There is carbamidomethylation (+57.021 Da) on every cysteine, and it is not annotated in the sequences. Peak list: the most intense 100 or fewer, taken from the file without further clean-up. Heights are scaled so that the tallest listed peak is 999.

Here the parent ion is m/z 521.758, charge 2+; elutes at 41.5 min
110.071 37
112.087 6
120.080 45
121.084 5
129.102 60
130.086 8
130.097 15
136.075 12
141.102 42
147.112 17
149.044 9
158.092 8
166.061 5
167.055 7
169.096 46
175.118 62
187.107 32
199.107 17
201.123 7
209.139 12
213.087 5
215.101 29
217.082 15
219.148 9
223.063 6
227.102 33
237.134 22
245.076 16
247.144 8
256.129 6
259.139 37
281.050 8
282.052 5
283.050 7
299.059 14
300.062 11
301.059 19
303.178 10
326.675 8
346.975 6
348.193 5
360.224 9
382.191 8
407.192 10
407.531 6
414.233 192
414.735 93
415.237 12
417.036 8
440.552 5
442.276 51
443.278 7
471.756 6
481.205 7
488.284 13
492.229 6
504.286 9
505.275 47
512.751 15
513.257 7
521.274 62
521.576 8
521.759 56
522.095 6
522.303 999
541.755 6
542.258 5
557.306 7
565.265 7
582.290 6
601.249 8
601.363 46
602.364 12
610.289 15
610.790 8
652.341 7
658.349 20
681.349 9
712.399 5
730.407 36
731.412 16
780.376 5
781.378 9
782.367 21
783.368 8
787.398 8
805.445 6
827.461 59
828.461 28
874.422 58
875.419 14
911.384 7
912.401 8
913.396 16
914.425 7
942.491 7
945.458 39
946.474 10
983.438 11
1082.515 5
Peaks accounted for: 175.118 (y1 +R), 442.276 (y4 +PLG), 557.306 (y5 +D), 658.349 (y6 +T), 787.398 (y7 +E), 874.422 (y8 +S), 945.458 (y9 +A), 169.096 (b2 +PA), 256.129 (b3 +S), 601.249 (b6 +ETD), 158.092 (y1-NH3), 141.102 (a2), 512.751 (precursor-H2O²⁺), 521.759 (precursor²⁺), 112.087 (imm. R-NH3), 443.278 (y4 M+1), 513.257 (precursor-H2O²⁺ M+1), 875.419 (y8 M+1)
Suggested sequence: PASETDPLGR
Posterior probability: 99%
Modifications: none; Formula: C43H71N13O17; Bonds covered: 7 of 9; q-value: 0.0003

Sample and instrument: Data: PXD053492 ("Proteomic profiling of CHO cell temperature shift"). This one is from Cricetulus griseus. Conditions of this sample: strain: CHO-K1 (monoclonal antibody producing); material: cells; medium: SFM-II; treatment: temperature shift to 31 °C. Proteins were digested with trypsin. Recorded with HCD fragmentation (instrument: Orbitrap Eclipse).